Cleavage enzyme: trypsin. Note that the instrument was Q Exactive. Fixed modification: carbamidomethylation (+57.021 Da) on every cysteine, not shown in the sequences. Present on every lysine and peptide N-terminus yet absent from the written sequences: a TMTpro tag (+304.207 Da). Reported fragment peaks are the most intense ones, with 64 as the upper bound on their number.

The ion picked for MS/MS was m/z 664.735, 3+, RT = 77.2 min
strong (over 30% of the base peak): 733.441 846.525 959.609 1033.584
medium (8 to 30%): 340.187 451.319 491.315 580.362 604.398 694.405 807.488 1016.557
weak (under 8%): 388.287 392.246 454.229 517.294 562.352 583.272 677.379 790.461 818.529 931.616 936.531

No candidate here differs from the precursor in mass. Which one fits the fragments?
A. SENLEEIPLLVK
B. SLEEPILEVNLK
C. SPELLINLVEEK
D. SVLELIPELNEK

D
The b and y ions that match come to 2 for A, 2 for B, 3 for C and 13 for D.

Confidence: confident, 99%
Matched peaks:
int. IPE 340.187
b1 392.246
y1 451.319
int. PELN 454.229
b2 491.315
y6 2+ 517.294
y2-H2O 562.352
y2 580.362
int. PELNE 583.272
b3 604.398
y3-NH3 677.379
y3 694.405
b4 733.441
y4-NH3 790.461
y4 807.488
a5 818.529
b5 846.525
a6 931.616
y5 936.531
b6 959.609
y6-NH3 1016.557
y6 1033.584